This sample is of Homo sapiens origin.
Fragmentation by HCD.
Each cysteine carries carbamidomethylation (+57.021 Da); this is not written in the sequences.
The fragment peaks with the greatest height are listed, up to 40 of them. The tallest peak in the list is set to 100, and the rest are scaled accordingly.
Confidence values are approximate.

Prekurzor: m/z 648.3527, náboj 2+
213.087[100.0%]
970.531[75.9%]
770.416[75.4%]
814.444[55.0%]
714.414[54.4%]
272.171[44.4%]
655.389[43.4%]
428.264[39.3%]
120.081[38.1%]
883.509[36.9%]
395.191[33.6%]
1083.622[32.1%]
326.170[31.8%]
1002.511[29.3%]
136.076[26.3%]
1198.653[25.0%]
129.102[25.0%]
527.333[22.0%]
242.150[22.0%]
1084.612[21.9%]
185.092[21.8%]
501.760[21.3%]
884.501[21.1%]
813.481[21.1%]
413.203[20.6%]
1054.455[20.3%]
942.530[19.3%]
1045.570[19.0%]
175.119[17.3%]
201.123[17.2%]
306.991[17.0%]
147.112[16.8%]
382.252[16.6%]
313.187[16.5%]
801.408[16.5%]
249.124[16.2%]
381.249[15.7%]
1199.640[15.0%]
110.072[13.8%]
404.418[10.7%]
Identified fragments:
175.119: y1 +R
272.171: y2 +P
428.264: y4 +GV
527.333: y5 +V
655.389: y6 +Q
770.416: y7 +D
970.531: y9 +SI
1083.622: y10 +L
1198.653: y11 +N[+0.9840]
213.087: b2 +PN[+0.9840]
326.170: b3 +L
413.203: b4 +S
395.191: b4-H2O
185.092: a2
201.123: int LS
Putative IDs:
* PN[+0.9840]LSIDQVGVPR, confident, 99%
PTMs: deamidation on N2
Formula: C56H94N16O19
Precursor error: +2.1 ppm
Intensity explained: 51%
Source protein: DNA-directed RNA polymerase II subunit RPB1 (POLR2A, P24928)
Organism: Homo sapiens
Order not fixed by the main ion series: G9-V10